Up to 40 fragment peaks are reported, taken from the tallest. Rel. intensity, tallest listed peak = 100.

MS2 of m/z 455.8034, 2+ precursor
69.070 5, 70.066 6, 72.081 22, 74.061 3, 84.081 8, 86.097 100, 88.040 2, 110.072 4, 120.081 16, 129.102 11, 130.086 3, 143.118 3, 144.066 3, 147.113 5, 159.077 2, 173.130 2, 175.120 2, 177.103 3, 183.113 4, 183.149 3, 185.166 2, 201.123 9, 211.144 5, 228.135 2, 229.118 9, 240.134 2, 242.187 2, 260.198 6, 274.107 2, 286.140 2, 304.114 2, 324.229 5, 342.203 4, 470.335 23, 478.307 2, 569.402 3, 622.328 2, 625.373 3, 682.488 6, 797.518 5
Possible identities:
1. IDLVPILK | 99%
PTMs: none
Molecular formula: C44H79N9O11
Share of listed intensity explained: 79%
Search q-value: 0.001
Observed mass: 909.592 Da
Residues the ladder does not order: P5-I6
Explained peaks: 70.066 = immonium P; 72.081 = immonium V; 84.081 = immonium K-NH3; 86.097 = immonium L/I; 88.040 = immonium D; 129.102 = y1-H2O; 130.086 = y1-NH3; 147.113 = y1; 183.149 = int. PI-CO; 201.123 = a2; 211.144 = int. PI; 229.118 = b2; 242.187 = y2-H2O; 260.198 = y2; 324.229 = int. PIL; 342.203 = b3; 470.335 = y4; 569.402 = y5; 682.488 = y6; 797.518 = y7

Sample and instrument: Taxonomy: Maribacter sp. MAR_2009_72. Sample conditions: strain: MAR_2009_72 (DSM 29384); material: cells; medium: HaHa_100V with 0.3 g/L casamino acids; treatment: galactose; dose: 2 g/L; time: harvest at OD600 0.25. Digestion protease: trypsin. Spectra from Q Exactive HF, fragmentation method HCD.